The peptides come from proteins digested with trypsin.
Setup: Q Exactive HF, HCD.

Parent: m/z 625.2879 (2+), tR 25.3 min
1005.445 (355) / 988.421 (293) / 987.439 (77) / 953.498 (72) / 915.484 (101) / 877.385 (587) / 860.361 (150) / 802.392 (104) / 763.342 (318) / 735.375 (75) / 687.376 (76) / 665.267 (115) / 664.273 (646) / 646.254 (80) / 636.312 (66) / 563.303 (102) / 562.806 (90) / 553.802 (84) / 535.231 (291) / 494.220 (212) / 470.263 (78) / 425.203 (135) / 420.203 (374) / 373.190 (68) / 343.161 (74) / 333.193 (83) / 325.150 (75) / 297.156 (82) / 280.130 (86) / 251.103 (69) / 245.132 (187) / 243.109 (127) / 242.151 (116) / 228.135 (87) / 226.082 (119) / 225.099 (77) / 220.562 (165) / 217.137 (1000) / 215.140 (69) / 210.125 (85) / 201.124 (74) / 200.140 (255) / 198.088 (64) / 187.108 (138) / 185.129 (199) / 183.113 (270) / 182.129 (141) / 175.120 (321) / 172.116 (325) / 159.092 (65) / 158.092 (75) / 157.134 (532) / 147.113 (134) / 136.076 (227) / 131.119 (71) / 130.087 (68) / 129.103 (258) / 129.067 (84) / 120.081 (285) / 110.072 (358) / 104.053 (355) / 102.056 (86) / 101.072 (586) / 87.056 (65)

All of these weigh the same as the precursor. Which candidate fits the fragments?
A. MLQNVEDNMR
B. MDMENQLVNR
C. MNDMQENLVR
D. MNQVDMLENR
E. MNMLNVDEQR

MLQNVEDNMR (A).

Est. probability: 0.99
Identified fragments: 87.056 N immonium, 101.072 Q immonium, 102.056 E immonium, 104.053 M immonium, 158.092 y1-NH3, 175.120 y1, 217.137 a2, 242.151 internal-LQ, 243.109 internal-QN, 245.132 b2, 325.150 internal-NVE-H2O, 343.161 internal-NVE, 373.190 b3, 420.203 y3, 494.220 y8-H2O++, 535.231 y4, 664.273 y5, 763.342 y6, 860.361 y7-NH3, 877.385 y7, 987.439 y8-H2O, 988.421 y8-NH3, 1005.445 y8